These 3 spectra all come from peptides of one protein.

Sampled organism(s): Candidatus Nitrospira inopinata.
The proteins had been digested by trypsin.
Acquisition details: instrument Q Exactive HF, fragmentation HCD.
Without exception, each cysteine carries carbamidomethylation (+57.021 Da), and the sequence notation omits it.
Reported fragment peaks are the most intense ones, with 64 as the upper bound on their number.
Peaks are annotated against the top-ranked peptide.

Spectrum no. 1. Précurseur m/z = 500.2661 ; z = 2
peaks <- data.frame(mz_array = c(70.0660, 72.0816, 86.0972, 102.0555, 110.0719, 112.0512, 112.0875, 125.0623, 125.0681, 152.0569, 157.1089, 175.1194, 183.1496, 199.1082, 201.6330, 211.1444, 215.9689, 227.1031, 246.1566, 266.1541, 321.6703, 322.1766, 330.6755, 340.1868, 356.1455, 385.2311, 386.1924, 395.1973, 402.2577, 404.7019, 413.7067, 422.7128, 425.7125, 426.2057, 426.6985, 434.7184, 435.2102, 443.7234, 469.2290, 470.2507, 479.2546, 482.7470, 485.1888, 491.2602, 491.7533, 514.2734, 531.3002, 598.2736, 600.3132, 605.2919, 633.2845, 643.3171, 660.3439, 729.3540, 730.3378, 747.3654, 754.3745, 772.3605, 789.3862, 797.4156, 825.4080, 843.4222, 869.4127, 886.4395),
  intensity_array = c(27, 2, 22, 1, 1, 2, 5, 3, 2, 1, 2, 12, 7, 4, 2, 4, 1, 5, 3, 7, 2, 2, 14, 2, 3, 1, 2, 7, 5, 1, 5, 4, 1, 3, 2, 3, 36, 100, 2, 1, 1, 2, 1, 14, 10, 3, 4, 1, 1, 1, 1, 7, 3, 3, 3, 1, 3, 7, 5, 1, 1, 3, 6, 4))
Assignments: 70.07 (imm P) | 86.10 (imm L/I) | 102.06 (imm E) | 112.09 (imm R-NH3) | 157.11 (y1-H2O) | 175.12 (y1) | 183.15 (a2) | 199.11 (int PE-CO) | 211.14 (b2) | 227.10 (int PE) | 246.16 (y2) | 266.15 (y4^2+) | 321.67 (y5-H2O^2+) | 322.18 (b3-H2O) | 330.68 (y5^2+) | 340.19 (b3) | 356.15 (int PEE) | 385.23 (y3-NH3) | 386.19 (y6-H2O^2+) | 395.20 (y6^2+) | 402.26 (y3) | 434.72 (y7-H2O^2+) | 435.21 (y7-NH3^2+) | 443.72 (y7^2+) | 469.23 (b4) | 485.19 (int PEEE) | 491.26 (precursor-H2O^2+) | 491.75 (precursor-NH3^2+) | 514.27 (y4-NH3) | 531.30 (y4) | 598.27 (b5) | 643.32 (y5-NH3) | 660.34 (y5) | 754.37 (b6) | 772.36 (y6-NH3) | 789.39 (y6) | 797.42 (a7) | 825.41 (b7) | 869.41 (y7-NH3) | 886.44 (y7)
Suggested sequence: LPEEERAR
Conf.: 0.99
Not ruled out: n/a

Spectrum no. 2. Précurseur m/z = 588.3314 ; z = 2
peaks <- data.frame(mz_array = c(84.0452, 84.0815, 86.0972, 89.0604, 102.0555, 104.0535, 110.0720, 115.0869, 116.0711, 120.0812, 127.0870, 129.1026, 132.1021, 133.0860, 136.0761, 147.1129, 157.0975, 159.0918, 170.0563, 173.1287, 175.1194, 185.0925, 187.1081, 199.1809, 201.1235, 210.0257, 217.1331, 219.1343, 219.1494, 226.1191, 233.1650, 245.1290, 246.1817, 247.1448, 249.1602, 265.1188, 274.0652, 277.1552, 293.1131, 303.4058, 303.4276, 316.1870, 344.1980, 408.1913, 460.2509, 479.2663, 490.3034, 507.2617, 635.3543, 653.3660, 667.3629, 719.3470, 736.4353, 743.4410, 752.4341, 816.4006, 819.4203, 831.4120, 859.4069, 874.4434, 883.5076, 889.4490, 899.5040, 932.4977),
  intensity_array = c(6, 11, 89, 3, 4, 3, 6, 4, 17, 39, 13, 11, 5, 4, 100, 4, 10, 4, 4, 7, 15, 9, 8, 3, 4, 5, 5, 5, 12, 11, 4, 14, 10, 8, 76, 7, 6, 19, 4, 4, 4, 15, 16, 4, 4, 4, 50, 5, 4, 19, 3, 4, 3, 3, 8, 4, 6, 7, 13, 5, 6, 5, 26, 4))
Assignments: 84.08 (imm K-NH3) | 86.10 (imm L/I) | 120.08 (imm F) | 129.10 (y1-H2O) | 136.08 (imm Y) | 147.11 (y1) | 217.13 (int PF-CO) | 219.15 (int FV-CO) | 245.13 (int PF) | 246.18 (y2) | 247.14 (int FV) | 249.16 (a2) | 277.16 (b2) | 344.20 (int PFV) | 408.19 (int YPF) | 490.30 (y4) | 507.26 (int FVYP) | 653.37 (y5) | 752.43 (y6) | 899.50 (y7)
Suggested sequence: YIFVYPFVK
Conf.: 0.99
Not ruled out: n/a

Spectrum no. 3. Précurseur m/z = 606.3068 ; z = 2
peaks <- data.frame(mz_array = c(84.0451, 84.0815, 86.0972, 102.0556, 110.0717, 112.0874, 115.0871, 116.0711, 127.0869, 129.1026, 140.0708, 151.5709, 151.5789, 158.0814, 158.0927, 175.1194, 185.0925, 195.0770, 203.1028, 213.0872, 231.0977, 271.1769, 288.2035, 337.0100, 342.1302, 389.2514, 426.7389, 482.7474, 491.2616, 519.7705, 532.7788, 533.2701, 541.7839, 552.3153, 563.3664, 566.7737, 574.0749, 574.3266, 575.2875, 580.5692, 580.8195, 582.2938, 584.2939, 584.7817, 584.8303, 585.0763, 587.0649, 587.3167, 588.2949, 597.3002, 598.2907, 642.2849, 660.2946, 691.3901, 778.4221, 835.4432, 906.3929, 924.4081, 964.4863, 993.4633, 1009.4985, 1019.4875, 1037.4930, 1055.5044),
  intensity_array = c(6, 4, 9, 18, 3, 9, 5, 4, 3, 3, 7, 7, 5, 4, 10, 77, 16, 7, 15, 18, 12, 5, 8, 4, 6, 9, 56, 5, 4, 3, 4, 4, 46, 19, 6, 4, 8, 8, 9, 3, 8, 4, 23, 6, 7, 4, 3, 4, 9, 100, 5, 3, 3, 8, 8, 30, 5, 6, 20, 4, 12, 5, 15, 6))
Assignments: 84.05 (imm E-H2O) | 86.10 (imm L/I) | 102.06 (a1) | 112.09 (imm R-NH3) | 158.09 (y1-NH3) | 175.12 (y1) | 203.10 (a2) | 213.09 (b2-H2O) | 231.10 (b2) | 271.18 (y2-NH3) | 288.20 (y2) | 342.13 (b3-H2O) | 389.25 (y3) | 426.74 (y7^2+) | 482.75 (y8-NH3^2+) | 491.26 (y8^2+) | 532.78 (y9-H2O^2+) | 533.27 (y9-NH3^2+) | 541.78 (y9^2+) | 552.32 (y4) | 597.30 (precursor-H2O^2+) | 642.28 (b6-H2O) | 660.29 (b6) | 691.39 (y5-NH3) | 778.42 (y6-NH3) | 835.44 (y7-NH3) | 906.39 (b8-H2O) | 924.41 (b8) | 964.49 (y8-NH3) | 1009.50 (a9) | 1019.49 (b9-H2O) | 1037.49 (b9)
Suggested sequence: ETEGSRYTLR
Conf.: 0.99
Not ruled out: n/a

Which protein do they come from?
Chlorite dismutase (cld, A0A0S4KKY5).

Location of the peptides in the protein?
LPEEERAR (32-39), YIFVYPFVK (137-145), ETEGSRYTLR (210-219).

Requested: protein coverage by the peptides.
Residue count: 27 covered of 240 total (11%).